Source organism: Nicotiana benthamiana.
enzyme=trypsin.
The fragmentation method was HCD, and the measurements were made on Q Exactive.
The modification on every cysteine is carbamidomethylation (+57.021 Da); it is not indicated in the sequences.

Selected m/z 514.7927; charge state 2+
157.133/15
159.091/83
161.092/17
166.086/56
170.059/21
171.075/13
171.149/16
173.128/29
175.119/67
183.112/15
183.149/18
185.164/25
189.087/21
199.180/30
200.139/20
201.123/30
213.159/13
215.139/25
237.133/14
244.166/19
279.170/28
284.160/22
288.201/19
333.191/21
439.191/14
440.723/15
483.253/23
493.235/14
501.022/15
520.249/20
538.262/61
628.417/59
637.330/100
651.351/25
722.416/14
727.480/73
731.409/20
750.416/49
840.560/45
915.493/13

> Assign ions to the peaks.
y1 166.086, b2 237.133, y2 279.170, b4 439.191, b5-H2O 520.249, b5 538.262, b6 637.330, a7 722.416, b7 750.416

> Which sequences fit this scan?
VHDSVVLIF
Probability correct: 99%

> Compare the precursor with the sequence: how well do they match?
That is an error of +0.6 ppm, since the calculated m/z is 514.7924.

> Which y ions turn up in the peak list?
y1 and y2.